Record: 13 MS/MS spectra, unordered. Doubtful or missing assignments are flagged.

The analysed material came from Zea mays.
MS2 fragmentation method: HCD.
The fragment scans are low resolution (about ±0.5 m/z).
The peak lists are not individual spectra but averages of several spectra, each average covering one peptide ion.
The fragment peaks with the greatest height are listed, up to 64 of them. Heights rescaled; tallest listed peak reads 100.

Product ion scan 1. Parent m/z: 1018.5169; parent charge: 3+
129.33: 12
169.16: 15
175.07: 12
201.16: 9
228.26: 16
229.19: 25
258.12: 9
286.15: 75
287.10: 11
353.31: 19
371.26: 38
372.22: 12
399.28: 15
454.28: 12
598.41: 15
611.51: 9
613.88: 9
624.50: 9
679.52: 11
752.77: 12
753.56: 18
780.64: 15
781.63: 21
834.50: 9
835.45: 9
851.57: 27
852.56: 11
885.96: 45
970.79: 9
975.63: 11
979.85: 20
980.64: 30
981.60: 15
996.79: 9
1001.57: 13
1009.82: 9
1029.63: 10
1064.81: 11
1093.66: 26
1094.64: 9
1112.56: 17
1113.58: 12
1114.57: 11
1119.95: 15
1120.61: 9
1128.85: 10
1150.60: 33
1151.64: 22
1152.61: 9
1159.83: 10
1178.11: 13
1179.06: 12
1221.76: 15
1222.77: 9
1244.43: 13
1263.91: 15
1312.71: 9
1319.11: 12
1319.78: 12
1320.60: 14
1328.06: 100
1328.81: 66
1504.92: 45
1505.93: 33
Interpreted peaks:
ion	m/z
y(5)	679.52
y(6)	780.64
y(7)	851.57
y(8)	980.64
y(9)	1093.66
y(10)	1221.76
y(10)++	611.51
y(13)	1504.92
y(18)++	1029.63
y(22)++	1244.43
y(24)++	1328.06
y(24)+++	885.96
b(2)	229.19
b(3)	286.15
b(4)	399.28
b(13)	1319.78
y(7)-NH3	834.50
a(2)	201.16
y(7) iso1	852.56
y(8) iso1	981.60
y(9) iso1	1094.64
y(10) iso1	1222.77
y(13) iso1	1505.93
Proposed sequence: LDGLPAMVQAVHSN(+0.98)DPSVQLEATTQFRK
Probability correct: 90%

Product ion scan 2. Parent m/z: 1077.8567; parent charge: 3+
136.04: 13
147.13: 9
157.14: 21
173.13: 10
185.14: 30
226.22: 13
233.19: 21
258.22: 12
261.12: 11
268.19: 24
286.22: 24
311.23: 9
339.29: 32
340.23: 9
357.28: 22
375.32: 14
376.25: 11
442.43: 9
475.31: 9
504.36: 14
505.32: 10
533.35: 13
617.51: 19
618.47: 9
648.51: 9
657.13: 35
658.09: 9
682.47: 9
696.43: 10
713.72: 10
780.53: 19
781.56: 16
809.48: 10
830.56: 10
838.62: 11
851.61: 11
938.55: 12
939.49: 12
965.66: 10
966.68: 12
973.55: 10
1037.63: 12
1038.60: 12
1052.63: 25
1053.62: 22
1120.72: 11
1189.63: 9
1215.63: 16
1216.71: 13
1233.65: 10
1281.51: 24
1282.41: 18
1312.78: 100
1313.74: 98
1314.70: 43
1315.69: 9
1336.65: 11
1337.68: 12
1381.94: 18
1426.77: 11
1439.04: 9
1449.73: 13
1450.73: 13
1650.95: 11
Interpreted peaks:
ion	m/z
y(1)	147.13
y(3)	375.32
y(4)	504.36
y(5)	617.51
y(6)	780.53
y(7)	851.61
y(8)	966.68
y(10)	1216.71
y(11)	1313.74
y(12)	1426.77
y(17)++	1037.63
y(23)++	1381.94
b(2)	185.14
b(3)	286.22
b(4)	357.28
b(12)++	648.51
b(3)-H2O	268.19
b(4)-H2O	339.29
b(7)-NH3	682.47
a(2)	157.14
a(5)	442.43
y(2)-H2O or a(3)	258.22
immonium Y	136.04
y(5) iso1	618.47
y(11) iso1	1314.70
Proposed sequence: LATAINDLMQSHFSEFLPYSN(+0.98)AYLEVEK
Probability correct: 90%
Other candidates: LATAIN(+0.98)DLMQSHFSEFLPYSNAYLEVEK (confidence 5%)
The fragments leave the site open.

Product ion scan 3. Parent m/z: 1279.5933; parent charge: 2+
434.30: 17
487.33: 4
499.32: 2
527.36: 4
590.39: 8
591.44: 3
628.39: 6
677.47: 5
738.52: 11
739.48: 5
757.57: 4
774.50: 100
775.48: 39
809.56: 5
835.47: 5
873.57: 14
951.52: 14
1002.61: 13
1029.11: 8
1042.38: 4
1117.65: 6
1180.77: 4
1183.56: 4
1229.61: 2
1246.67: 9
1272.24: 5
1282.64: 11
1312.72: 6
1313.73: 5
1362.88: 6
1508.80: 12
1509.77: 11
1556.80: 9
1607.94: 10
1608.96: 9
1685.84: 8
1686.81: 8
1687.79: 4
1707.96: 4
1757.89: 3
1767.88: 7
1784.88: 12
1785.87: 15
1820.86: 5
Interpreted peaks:
ion	m/z
y(4)	434.30
y(6)	590.39
y(7)	677.47
y(8)	774.50
y(9)	873.57
y(10)	1002.61
y(11)	1117.65
y(12)	1246.67
y(14)	1508.80
y(15)	1607.94
y(17)	1820.86
b(7)	738.52
b(9)	951.52
b(12)	1312.72
b(14)	1556.80
b(15)	1685.84
b(16)	1784.88
y(8)-NH3	757.57
y(12)-NH3	1229.61
b(5)-NH3	487.33
b(8)-NH3	835.47
b(11)-NH3	1180.77
b(16)-NH3	1767.88
y(6) iso1	591.44
b(7) iso1	739.48
y(8) iso1	775.48
b(12) iso1	1313.73
y(14) iso1	1509.77
y(15) iso1	1608.96
b(15) iso1	1686.81
b(16) iso1	1785.87
Proposed sequence: NNAGFPHNVVFDEDEVPSGVDATK
Probability correct: 90%

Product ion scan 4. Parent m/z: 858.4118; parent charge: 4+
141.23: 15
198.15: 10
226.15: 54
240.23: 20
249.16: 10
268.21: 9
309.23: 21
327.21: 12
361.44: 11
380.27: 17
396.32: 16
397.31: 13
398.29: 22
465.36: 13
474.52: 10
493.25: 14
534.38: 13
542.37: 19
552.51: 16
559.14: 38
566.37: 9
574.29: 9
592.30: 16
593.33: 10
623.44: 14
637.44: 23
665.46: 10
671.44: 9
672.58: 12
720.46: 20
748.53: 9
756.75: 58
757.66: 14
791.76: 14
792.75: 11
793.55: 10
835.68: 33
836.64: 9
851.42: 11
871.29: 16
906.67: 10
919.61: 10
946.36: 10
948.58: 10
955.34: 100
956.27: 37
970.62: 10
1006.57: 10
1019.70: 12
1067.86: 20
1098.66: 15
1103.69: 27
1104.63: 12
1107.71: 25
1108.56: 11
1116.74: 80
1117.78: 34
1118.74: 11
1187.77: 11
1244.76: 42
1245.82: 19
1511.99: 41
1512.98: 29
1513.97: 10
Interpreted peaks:
ion	m/z
y(4)	534.38
y(6)	748.53
y(8)	948.58
y(9)	1019.70
y(10)	1116.74
y(10)++	559.14
y(11)	1187.77
y(12)	1244.76
y(13)++	672.58
y(15)	1511.99
y(15)++	756.75
y(18)++	871.29
y(19)++	906.67
y(20)++	955.34
y(20)+++	637.44
y(22)++	1067.86
b(2)	249.16
b(4)	493.25
b(5)	592.30
b(6)	720.46
b(7)	851.42
y(3)-NH3	380.27
y(10)-H2O	1098.66
y(20)-H2O++	946.36
b(5)-H2O	574.29
y(7) or y(17)++	835.68
y(10) iso1	1117.78
y(12) iso1	1245.82
y(15) iso1	1512.98
Proposed sequence: M(+15.99)TEDVQMN(+0.98)DSEPQPAASAPAVGAPALSTLHHLK
Probability correct: 55%
Other candidates: M(+15.99)TEDVQMNDSEPQ(+0.98)PAASAPAVGAPALSTLHHLK (confidence 40%)
The fragments leave the site open.

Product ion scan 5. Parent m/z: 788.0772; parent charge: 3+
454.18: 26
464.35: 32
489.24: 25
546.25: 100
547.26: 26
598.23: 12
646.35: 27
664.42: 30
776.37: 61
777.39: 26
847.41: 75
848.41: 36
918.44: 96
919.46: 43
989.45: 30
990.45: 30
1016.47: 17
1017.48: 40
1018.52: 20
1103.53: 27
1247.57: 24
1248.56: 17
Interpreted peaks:
ion	m/z
y(4)	489.24
y(5)	546.25
y(7)	776.37
y(8)	847.41
y(9)	918.44
y(10)	1017.48
y(12)	1247.57
b(10)	1016.47
b(13)-H2O++	664.42
y(5) iso1	547.26
y(7) iso1	777.39
y(8) iso1	848.41
y(9) iso1	919.46
y(10) iso1	1018.52
y(12) iso1	1248.56
Proposed sequence: LSVETTVQSAVTEVAAMVGENVK
Probability correct: 90%

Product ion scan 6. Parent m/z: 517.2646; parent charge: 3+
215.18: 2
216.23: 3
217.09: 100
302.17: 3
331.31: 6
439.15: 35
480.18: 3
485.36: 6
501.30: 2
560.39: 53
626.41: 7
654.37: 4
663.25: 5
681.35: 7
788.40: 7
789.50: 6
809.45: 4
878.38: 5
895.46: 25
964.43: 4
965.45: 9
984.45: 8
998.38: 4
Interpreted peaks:
ion	m/z
y(3)	439.15
y(7)	895.46
y(9)++	560.39
b(9)	998.38
y(5)-NH3	663.25
y(7)-NH3	878.38
y(8)-H2O	964.43
y(8)-NH3	965.45
a(2)	217.09
Proposed sequence: MISVHSSQQIYTR
Probability correct: 90%

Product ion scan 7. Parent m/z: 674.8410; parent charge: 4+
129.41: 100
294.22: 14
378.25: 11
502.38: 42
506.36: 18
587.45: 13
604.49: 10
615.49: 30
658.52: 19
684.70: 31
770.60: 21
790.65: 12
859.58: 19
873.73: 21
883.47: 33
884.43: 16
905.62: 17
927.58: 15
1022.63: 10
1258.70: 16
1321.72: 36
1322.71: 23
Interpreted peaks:
ion	m/z
y(4)	506.36
y(7)	883.47
y(11)	1321.72
y(16)++	905.62
b(5)	502.38
b(6)	615.49
b(10)-NH3	927.58
a(6)	587.45
a(9)	859.58
y(7) iso1	884.43
y(11) iso1	1322.71
Proposed sequence: PGPHLITGNGVGFKPDILDM(+15.99)DVMEK
Probability correct: 70%
Other candidates: PGPHLITGNGVGFKPDILDMDVM(+15.99)EK (confidence 15%)
The fragments leave the site open.

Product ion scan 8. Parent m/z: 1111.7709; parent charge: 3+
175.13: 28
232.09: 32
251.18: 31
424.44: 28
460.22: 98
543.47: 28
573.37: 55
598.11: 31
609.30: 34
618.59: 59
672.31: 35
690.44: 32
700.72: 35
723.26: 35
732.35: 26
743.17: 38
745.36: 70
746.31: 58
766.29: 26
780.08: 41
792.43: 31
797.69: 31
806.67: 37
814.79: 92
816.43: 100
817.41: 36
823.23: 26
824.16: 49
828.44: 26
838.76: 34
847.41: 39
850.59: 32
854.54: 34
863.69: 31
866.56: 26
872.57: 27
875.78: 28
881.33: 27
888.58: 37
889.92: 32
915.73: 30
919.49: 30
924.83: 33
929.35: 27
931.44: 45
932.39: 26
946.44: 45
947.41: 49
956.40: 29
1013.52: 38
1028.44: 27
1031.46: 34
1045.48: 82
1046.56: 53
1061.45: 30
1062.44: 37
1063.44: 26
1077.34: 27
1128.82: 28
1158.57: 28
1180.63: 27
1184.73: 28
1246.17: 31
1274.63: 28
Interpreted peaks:
ion	m/z
y(1)	175.13
y(2)	232.09
y(4)	460.22
y(5)	573.37
y(7)	745.36
y(8)	816.43
y(9)	931.44
y(10)	1045.48
y(11)	1158.57
y(16)++	838.76
b(2)	251.18
b(6)	732.35
b(7)	847.41
b(7)++	424.44
b(8)	946.44
b(9)	1061.45
b(13)-H3PO4++	723.26
b(18)-H3PO4++	924.83
b(24)-H3PO4++	1246.17
b(25)-H3PO4++	1274.63
b(8)-NH3 or b(17)-H2O++	929.35
y(10)-NH3 or y(29)+++	1028.44
y(8) iso1	817.41
y(9) iso1	932.39
y(10) iso1	1046.56
Proposed sequence: LHDDHNDVDN(+0.98)AS(+79.97)EGGSMANDLNDAGDINNGR
Probability correct: 30%
Other candidates: LHDDHNDVDNAS(+79.97)EGGSMAN(+0.98)DLNDAGDINNGR (confidence 25%); LHDDHNDVDNASEGGS(+79.97)MAN(+0.98)DLNDAGDINNGR (confidence 20%); LHDDHNDVDNAS(+79.97)EGGSMANDLN(+0.98)DAGDINNGR (confidence 15%)
The fragments leave the site open.

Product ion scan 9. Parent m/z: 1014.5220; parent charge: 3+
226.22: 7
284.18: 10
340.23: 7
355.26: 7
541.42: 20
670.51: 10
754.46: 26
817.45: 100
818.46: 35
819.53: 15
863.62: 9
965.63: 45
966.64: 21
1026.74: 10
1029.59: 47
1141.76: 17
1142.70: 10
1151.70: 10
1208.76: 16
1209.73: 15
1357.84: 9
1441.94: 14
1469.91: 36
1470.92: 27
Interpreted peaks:
ion	m/z
y(7)	817.45
y(9)	1029.59
b(9)	863.62
b(10)	1026.74
b(11)	1141.76
b(14)	1469.91
a(14)	1441.94
y(7) iso1	818.46
b(11) iso1	1142.70
b(14) iso1	1470.92
Proposed sequence: LVRPGGLIGYDNTLWNGSVVLPDDAPM(+15.99)R
Probability correct: 60%

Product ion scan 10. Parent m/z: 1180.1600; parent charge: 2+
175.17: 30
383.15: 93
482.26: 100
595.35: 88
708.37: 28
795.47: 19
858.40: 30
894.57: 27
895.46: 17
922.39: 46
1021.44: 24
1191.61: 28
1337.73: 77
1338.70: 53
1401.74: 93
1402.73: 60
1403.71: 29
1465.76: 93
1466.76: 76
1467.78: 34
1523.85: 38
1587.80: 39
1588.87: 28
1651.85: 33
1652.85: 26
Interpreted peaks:
ion	m/z
y(1)	175.17
y(8)	922.39
y(9)	1021.44
y(13)	1465.76
y(15)	1651.85
b(6)	595.35
b(7)	708.37
b(9)	894.57
b(12)	1191.61
b(9) iso1	895.46
y(13) iso1	1466.76
y(15) iso1	1652.85
Proposed sequence: LVLLGVIGEPLSFVSPM(+15.99)VM(+15.99)LGR
Probability correct: 90%

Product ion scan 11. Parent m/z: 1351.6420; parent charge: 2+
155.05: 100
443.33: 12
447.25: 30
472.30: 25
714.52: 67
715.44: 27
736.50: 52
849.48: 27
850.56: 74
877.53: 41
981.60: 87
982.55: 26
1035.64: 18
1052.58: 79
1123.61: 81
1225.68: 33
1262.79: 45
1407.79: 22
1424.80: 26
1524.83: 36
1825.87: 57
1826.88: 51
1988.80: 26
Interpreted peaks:
ion	m/z
y(6)	736.50
y(7)	850.56
y(8)	981.60
y(9)	1052.58
y(10)	1123.61
y(14)	1524.83
y(17)	1825.87
y(18)	1988.80
b(2)	155.05
b(7)	714.52
b(8)	877.53
b(13)	1407.79
y(9)-NH3	1035.64
a(8)	849.48
b(7) iso1	715.44
y(8) iso1	982.55
y(17) iso1	1826.88
Proposed sequence: PGIAFVEYGDETQATAAMNNLQSFK
Probability correct: 90%

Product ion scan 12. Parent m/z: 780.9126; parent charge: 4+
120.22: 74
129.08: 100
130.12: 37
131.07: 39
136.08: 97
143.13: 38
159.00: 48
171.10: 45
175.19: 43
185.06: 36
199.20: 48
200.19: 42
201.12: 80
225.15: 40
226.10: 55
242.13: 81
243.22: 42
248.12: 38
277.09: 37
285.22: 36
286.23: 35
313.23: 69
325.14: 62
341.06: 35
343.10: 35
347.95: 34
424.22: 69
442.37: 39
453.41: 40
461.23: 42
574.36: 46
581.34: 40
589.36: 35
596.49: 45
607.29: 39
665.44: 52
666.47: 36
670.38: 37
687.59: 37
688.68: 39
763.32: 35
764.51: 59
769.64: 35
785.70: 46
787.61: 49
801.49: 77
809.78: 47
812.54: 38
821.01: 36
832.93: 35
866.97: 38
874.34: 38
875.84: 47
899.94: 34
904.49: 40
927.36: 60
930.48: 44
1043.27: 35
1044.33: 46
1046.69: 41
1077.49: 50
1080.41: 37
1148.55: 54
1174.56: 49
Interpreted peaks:
ion	m/z
y(2)	248.12
y(4)	461.23
y(5)	574.36
y(6)	687.59
y(7)	801.49
y(8)	930.48
y(9)	1077.49
y(10)	1148.55
b(2)	242.13
b(6)	665.44
b(7)	764.51
y(1)-H2O	129.08
immonium F	120.22
Proposed sequence: LQPQVVVTGMAQ(+0.98)FEAITSAAFENLLNVTK
Probability correct: 65%
Other candidates: LQPQ(+0.98)VVVTGMAQFEAITSAAFENLLNVTK (confidence 15%); LQ(+0.98)PQVVVTGMAQFEAITSAAFENLLNVTK (confidence 5%)
The fragments leave the site open.

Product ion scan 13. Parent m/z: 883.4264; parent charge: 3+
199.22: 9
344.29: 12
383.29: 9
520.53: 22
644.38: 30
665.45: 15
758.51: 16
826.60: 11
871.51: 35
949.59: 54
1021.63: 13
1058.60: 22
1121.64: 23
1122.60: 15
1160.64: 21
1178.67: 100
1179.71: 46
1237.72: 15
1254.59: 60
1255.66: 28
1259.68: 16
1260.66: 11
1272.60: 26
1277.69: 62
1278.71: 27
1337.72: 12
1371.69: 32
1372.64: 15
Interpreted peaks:
ion	m/z
y(9)	949.59
y(11)	1121.64
y(12)	1178.67
y(13)	1277.69
b(6)	644.38
b(8)	871.51
b(13)	1272.60
b(14)	1371.69
y(12)-H2O	1160.64
y(13)-H2O	1259.68
y(22)-H2O++	1058.60
y(26)-H2O++	1237.72
b(3)-H2O	383.29
b(13)-H2O	1254.59
y(11) iso1	1122.60
y(12) iso1	1179.71
b(13)-H2O iso1	1255.66
y(13)-H2O iso1	1260.66
y(13) iso1	1278.71
b(14) iso1	1372.64
Proposed sequence: REDGGELNGEAGSVVGTADGIVTETSK
Probability correct: 90%